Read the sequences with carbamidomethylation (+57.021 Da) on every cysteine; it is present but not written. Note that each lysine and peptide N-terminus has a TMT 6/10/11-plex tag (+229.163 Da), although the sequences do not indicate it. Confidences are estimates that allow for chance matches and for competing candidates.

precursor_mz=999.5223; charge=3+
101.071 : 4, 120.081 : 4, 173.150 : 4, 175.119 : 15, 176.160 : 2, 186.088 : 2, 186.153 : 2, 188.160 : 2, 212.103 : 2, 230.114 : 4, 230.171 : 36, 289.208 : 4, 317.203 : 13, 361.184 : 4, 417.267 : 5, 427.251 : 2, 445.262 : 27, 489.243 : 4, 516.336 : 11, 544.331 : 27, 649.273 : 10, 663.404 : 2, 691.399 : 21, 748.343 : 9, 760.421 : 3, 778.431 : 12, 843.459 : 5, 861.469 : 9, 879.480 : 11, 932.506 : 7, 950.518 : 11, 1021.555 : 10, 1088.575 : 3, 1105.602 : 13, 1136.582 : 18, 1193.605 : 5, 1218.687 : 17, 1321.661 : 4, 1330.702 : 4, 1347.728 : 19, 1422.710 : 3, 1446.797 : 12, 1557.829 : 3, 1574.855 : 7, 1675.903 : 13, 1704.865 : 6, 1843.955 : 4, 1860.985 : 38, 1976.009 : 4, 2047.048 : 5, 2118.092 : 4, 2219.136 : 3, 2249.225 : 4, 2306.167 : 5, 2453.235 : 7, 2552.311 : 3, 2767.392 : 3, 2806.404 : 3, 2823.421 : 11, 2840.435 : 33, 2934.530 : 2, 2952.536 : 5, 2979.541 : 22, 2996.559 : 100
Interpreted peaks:
ion	m/z
y1 +R	175.119
y3 +GE	361.184
y4 +Q	489.243
y5 +C	649.273
y6 +V	748.343
y7 +K	1105.602
y8 +I	1218.687
y9 +E	1347.728
y10 +V	1446.797
y11 +Q	1574.855
y12 +T	1675.903
y14 +GQ	1860.985
y15 +D	1976.009
y16 +A	2047.048
y17 +A	2118.092
y18 +T	2219.136
y19 +S	2306.167
y20 +F	2453.235
y21 +V	2552.311
b1 +S	317.203
b2 +Q	445.262
b3 +V	544.331
b4 +F	691.399
b5 +S	778.431
b6 +T	879.480
b7 +A	950.518
b8 +A	1021.555
b9 +D	1136.582
b10 +G	1193.605
b11 +Q	1321.661
b12 +T	1422.710
b17	2249.225
y7-NH3	1088.575
y9-NH3	1330.702
y11-NH3	1557.829
y14-NH3	1843.955
b2-H2O	427.251
b5-H2O	760.421
b6-H2O	861.469
b7-H2O	932.506
a1	289.208
a2	417.267
a3	516.336
a4	663.404
parent	2996.559
internal-GQ	186.088
internal-QT-H2O	212.103
internal-QT	230.114
imm Q	101.071
imm F	120.081
cleaved tag	230.171
Top hit: SQVFSTAADGQTQVEIKVCQGER (very strong)
Mods: only the fixed ones
Formula: C121[13C]8H212N34[15N]2O43S
Mass error: +0.4 ppm
Source protein: Stress-70 protein, mitochondrial (HSPA9, P38646)
Residues: 469-491
Precursor neutral mass: 2995.545 Da
Order taken from the database: G21-E22

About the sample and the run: Sample from Homo sapiens. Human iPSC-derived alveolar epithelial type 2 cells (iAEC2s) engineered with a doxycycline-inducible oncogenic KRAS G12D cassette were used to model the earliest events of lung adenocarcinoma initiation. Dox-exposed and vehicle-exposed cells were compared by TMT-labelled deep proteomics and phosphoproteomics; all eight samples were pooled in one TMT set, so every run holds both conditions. Conditions of this sample: strain: iPSC line with NKX2-1 GFP and SFTPC tdTomato reporters; material: iPSC-derived alveolar epithelial type 2 cells; genotype: doxycycline-inducible KRAS G12D in AAVS1; extract: whole proteome; tmt mix: doxycycline vs vehicle. The protease here was trypsin. Measurements were performed with Q Exactive HF-X as the instrument. The peak lists were processed by MaxQuant, which moves fragments of known charge to their 1+ m/z.